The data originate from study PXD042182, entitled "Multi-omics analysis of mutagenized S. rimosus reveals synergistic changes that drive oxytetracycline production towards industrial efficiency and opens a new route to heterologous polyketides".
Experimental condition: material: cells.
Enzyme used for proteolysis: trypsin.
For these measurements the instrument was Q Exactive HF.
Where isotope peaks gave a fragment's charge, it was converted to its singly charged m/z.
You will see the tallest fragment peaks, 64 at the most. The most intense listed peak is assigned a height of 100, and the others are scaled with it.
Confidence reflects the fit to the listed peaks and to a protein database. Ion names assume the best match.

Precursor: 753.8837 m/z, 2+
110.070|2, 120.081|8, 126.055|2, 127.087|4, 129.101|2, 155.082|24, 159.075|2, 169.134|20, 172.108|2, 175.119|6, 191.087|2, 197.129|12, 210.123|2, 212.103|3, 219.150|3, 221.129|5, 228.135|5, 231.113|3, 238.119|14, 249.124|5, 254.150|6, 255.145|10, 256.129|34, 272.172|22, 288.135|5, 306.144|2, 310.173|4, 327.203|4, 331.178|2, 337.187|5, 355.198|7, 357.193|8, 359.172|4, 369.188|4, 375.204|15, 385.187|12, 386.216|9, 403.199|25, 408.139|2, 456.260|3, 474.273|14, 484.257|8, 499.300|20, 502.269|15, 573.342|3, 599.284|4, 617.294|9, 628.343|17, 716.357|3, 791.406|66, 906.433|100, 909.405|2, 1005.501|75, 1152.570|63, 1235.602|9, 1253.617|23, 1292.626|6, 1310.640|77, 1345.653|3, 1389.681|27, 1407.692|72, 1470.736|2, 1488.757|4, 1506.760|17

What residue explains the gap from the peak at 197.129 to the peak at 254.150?
Measured gap 57.021 versus residue mass 57.021: a match to glycine (G).

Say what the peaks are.
- 120.081: Imm-F
- 127.087: PG-CO internal
- 155.082: PG internal
- 159.075: GT internal
- 169.134: a2
- 175.119: y1
- 197.129: b2
- 212.103: NP internal
- 221.129: TF-CO internal
- 228.135: LN internal
- 231.113: TF-H2O internal
- 238.119: PGT-H2O internal
- 249.124: TF internal
- 254.150: b3
- 255.145: y2-NH3
- 256.129: PGT internal
- 272.172: y2
- 288.135: GTF-H2O internal
- 306.144: GTF internal
- 327.203: a4
- 337.187: b4-H2O
- 355.198: b4
- 369.188: y3-NH3
- 386.216: y3
- 403.199: PGTF internal
- 408.139: DYE internal
- 474.273: a5
- 484.257: b5-H2O
- 499.300: y4
- 502.269: b5
- 617.294: PGTFVD internal
- 628.343: y5
- 716.357: b7
- 791.406: y6
- 906.433: y7
- 1005.501: y8
- 1152.570: y9
- 1235.602: b11
- 1253.617: y10
- 1292.626: y11-H2O
- 1310.640: y11
- 1389.681: y12-H2O
- 1407.692: y12
- 1506.760: parent

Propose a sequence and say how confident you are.
VPGTFVDYELNPR - 99%